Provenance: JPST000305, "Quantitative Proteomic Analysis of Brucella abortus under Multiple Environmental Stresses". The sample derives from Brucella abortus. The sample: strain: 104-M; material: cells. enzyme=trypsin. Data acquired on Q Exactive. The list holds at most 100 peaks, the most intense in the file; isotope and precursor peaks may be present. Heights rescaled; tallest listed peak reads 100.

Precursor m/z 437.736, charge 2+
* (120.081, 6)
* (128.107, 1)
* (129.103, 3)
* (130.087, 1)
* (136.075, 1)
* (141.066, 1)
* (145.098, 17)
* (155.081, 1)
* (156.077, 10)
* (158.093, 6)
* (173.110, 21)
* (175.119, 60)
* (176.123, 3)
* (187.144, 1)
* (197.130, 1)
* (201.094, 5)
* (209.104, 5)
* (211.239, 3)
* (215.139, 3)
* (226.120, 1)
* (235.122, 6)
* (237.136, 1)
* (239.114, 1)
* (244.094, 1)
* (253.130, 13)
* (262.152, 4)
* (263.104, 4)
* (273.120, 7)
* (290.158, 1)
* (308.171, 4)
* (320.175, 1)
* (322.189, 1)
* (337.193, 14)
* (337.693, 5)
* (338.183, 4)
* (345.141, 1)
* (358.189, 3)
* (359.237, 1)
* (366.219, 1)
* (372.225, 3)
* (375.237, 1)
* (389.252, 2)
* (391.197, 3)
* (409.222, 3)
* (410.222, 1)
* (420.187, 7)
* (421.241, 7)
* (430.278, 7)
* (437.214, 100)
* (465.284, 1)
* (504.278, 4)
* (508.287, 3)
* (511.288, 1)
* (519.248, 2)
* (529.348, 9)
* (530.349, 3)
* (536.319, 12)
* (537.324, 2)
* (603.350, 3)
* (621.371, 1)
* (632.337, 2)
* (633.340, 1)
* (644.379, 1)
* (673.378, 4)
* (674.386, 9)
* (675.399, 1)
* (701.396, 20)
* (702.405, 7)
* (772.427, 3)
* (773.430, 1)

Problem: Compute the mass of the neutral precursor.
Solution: Neutral mass = 2 × (m/z − 1.00728) = 873.457 Da.

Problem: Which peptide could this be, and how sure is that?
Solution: AEAVELSR - high, 99%

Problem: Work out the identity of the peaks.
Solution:
175.12  y1
262.15  y2
375.24  y3
504.28  y4
603.35  y5
674.39  y6
158.09  y1-NH3
176.12  y1 13C
Probable second peptide in the scan: VTHFLTR (2+), giving b3 338.18, y3 389.25, y4 536.32, y5 673.38